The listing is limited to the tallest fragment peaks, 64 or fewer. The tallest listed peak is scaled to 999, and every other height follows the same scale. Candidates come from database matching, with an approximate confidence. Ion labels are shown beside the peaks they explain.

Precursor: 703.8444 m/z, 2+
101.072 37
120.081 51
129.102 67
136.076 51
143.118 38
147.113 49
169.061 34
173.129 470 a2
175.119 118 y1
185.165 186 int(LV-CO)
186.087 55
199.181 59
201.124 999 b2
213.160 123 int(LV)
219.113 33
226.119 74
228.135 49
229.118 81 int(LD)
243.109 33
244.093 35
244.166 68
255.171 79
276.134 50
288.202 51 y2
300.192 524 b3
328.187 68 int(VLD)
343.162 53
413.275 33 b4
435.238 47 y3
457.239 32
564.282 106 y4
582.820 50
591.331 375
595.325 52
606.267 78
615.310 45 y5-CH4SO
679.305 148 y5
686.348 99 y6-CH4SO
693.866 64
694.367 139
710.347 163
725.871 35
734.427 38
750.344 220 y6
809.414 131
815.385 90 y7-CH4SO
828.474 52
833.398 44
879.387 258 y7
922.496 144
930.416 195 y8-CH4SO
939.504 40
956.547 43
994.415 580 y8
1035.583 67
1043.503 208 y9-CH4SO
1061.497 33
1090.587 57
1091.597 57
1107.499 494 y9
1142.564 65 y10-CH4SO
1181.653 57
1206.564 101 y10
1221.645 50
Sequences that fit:
1) SLVLDEADEM[Oxidation]LR: 99%
Modifications: oxidation on M10
Mass error: -1.2 ppm
Share of listed intensity explained: 66%
Bond coverage: 10 of 11
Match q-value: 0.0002
Precursor neutral mass: 1405.674 Da
Residues the ladder does not order: S1-L2

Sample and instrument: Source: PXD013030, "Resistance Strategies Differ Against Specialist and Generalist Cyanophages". Conditions of this sample: organism: Synechococcus; treatment: cyanophage infection. Proteins were subjected to digestion with trypsin. Measured on Q Exactive (HCD).